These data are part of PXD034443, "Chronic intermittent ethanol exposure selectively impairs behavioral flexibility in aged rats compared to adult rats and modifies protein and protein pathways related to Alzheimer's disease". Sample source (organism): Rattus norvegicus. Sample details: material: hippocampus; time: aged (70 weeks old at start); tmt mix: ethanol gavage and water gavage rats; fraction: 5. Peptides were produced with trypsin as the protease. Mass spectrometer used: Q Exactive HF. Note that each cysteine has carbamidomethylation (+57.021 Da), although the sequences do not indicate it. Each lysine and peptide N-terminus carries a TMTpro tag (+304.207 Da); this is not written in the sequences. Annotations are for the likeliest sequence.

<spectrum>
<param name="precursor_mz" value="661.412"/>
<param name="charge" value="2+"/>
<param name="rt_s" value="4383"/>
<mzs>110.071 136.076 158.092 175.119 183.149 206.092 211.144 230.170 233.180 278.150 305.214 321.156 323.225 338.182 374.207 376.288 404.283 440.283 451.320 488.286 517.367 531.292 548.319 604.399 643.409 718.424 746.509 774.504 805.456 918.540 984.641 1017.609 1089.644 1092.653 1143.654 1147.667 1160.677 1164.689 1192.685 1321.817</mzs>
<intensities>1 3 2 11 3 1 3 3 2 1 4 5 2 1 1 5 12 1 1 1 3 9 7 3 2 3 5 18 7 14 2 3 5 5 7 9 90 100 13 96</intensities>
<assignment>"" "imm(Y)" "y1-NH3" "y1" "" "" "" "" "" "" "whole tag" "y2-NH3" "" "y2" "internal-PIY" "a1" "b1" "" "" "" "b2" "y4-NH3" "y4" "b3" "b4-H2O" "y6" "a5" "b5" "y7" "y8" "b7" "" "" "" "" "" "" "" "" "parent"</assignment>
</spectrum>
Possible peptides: {"VISGIPIYR": "99%"}
Modifications: only the fixed ones; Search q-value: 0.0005; Source protein: 2-oxoisovalerate dehydrogenase subunit alpha, mitochondrial (Bckdha, P11960); Position in protein: 68-76; Cleavage: one end was not made by the enzyme; Residues the ladder does not order: G4-I5, P6-I7